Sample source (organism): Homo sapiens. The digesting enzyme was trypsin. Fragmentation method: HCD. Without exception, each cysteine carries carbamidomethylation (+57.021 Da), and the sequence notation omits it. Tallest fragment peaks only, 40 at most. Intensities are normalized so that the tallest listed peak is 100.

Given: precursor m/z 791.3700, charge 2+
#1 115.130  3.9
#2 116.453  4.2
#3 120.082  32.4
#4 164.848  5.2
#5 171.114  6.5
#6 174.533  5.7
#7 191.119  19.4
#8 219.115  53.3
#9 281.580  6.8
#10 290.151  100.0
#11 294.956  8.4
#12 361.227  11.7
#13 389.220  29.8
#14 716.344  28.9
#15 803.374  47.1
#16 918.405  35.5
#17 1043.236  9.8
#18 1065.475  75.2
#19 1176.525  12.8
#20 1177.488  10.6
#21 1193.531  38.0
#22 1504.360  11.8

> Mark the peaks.
716.344 = y5, 803.374 = y6 +S, 918.405 = y7 +D, 1065.475 = y8 +F, 1193.531 = y9 +Q, 219.115 = b2 +AF, 290.151 = b3 +A, 389.220 = b4 +V, 191.119 = a2, 361.227 = a4, 171.114 = int(AV), 120.082 = immonium F

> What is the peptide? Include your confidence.
  AFAVQFDSPEWER | 90%

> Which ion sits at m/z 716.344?
The signal at m/z 716.344 is annotated y5: the last 5 residues (PEWER), charge 1+.

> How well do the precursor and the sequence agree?
The calculated value is m/z 791.3703, and the resulting error is -0.3 ppm.

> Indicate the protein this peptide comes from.
SH2 domain-containing adapter protein D (SHD, Q96IW2), residues 195 to 207.

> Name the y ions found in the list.
y5, y6, y7, y8 and y9.